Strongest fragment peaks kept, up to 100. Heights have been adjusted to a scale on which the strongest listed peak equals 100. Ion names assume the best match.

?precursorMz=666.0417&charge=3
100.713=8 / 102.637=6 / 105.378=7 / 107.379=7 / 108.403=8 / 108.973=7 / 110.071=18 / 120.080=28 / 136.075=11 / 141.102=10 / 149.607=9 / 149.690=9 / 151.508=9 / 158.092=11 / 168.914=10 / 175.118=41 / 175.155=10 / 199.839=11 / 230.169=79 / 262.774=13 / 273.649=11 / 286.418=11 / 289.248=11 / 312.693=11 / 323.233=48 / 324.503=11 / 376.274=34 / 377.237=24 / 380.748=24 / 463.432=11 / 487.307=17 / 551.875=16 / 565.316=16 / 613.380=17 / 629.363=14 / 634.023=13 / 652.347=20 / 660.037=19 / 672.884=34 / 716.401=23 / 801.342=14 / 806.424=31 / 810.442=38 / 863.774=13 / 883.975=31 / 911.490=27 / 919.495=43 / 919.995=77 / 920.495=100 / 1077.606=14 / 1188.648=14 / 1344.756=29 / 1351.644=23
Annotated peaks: 120.080 -> immonium F; 158.092 -> y1-NH3; 175.118 -> y1; 230.169 -> intact tag; 323.233 -> y3^2; 377.237 -> b1; 380.748 -> y4^2; 565.316 -> b3; 652.347 -> b4; 660.037 -> precursor-H2O^3; 672.884 -> y10^2; 716.401 -> y11^2; 806.424 -> b6; 810.442 -> y13^2; 911.490 -> b13^2; 919.495 -> b7; 1077.606 -> y7; 1344.756 -> y10; 1351.644 -> b11
Sequence: [TMT6plex]-FTSSPGLSTEDLK[TMT6plex]R
Certainty: very strong
Chemical formula: C82[13C]8H148N20[15N]2O28
Cleavages seen: 8 of 13
Measured neutral mass: 1995.103 Da
Order taken from the database: T2-S3, P5-G6, S8-E10, L12-K13

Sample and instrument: The sample was taken from Felis catus. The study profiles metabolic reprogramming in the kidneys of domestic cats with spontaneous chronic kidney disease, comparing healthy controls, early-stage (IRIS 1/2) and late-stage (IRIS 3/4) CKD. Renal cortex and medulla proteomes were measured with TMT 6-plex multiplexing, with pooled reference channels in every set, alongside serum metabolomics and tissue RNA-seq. Conditions of this sample: material: kidney medulla. Proteins were digested with trypsin. Acquisition instrument: Orbitrap Fusion Lumos.